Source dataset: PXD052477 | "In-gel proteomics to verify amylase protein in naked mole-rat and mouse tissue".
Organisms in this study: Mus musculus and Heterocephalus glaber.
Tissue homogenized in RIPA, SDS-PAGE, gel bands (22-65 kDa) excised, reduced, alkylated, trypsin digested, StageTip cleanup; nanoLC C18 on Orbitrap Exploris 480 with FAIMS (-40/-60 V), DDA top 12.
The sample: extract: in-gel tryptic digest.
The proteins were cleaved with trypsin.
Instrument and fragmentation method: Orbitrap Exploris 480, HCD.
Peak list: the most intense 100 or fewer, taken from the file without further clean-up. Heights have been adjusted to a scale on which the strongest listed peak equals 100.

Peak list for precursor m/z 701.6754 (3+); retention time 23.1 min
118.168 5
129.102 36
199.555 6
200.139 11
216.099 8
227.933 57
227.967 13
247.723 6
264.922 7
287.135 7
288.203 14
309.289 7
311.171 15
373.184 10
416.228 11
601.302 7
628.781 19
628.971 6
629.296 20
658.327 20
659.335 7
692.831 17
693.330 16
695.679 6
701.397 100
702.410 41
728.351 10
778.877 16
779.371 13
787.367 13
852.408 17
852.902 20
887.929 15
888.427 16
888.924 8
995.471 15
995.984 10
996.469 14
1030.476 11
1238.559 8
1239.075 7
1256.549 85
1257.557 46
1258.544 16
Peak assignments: 416.228 is y4, 601.302 is y6, 658.327 is y7, 787.367 is y8, 1030.476 is y11, 1256.549 is y13, 628.781 is y13 2+, 692.831 is y14 2+, 728.351 is y15 2+, 778.877 is y16 2+, 852.408 is y17 2+, 887.929 is y18 2+, 995.471 is y20 2+, 1238.559 is y13-H2O, 311.171 is b3-H2O, 695.679 is precursor-H2O 3+, 200.139 is int AK, 216.099 is int SQ, 287.135 is int SQA, 659.335 is y7 isotope, 693.330 is y14 2+ isotope, 852.902 is y17 2+ isotope, 888.427 is y18 2+ isotope, 888.924 is y18 2+ 2nd isotope, 1257.557 is y13 isotope
First choice: ISQAFTAKPEGGEEGGQGSPR 99%
Modifications: none
Formula: C88H139N27O33
Monoisotopic mass: 2102.0029 Da
Precursor error: +0.7 ppm
Share of listed intensity explained: 52%
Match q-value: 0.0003
Protein: RUS1 family protein C16orf58 homolog (CUNH16orf58, G5BYB7)
Protein's organism: Heterocephalus glaber
Neutral mass: 2102.004 Da
Order not shown by the fragments: S2-Q3, P9-E10, G11-E13, G16-Q17, G18-R21